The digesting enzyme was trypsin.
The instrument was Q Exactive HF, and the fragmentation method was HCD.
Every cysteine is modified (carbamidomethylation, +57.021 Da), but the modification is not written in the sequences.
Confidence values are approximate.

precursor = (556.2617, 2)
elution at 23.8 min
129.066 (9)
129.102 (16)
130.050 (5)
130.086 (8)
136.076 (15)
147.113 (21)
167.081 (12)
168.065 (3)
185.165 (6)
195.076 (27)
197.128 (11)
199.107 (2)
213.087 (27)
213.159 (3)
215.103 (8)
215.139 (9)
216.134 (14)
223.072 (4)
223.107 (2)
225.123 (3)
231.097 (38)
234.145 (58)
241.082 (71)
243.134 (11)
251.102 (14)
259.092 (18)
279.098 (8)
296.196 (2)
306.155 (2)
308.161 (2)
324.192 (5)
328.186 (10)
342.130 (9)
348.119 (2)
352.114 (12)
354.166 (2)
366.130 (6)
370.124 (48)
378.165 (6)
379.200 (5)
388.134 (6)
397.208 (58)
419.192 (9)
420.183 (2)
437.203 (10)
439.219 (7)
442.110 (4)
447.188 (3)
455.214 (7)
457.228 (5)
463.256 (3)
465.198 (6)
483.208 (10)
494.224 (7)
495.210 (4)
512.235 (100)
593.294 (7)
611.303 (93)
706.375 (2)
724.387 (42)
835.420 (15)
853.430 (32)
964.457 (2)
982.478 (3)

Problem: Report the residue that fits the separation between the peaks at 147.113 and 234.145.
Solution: Difference 87.032, in line with serine (S) (residue mass 87.032).

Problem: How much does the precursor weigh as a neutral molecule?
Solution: Multiplying (m/z − 1.00728) by 2 gives a neutral mass of 1110.509 Da.

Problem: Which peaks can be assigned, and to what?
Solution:
ion	m/z
y1+	147.113
y2+	234.145
y3+	397.208
y4+	512.235
y5+	611.303
y5++	306.155
y6+	724.387
y7+	853.430
y8+	982.478
b2+	259.092
b3+	388.134
y1-H2O+	129.102
y1-NH3+	130.086
y2-H2O+	216.134
y3-H2O+	379.200
y4-H2O+	494.224
y4-NH3+	495.210
y5-H2O+	593.294
y6-H2O+	706.375
y7-H2O+	835.420
y8-H2O+	964.457
b2-H2O+	241.082
b3-H2O+	370.124
b4-H2O+	483.208
a2+	231.097
LV-CO internal	185.165
LV internal	213.159
VD internal	215.103
EL-CO internal	215.139
YS-CO internal	223.107
EL-H2O internal	225.123
EL internal	243.134
YS internal	251.102
DY internal	279.098
LVD internal	328.186
DYS-H2O internal	348.119
DYS internal	366.130
VDY internal	378.165
ELVD internal	457.228
VDYS internal	465.198
imm(Y)	136.076

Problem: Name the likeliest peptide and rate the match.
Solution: EEELVDYSK - 99%

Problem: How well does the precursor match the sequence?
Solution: From the calculated m/z, 556.2613, an error of +0.7 ppm follows.

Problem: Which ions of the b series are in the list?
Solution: b2 and b3.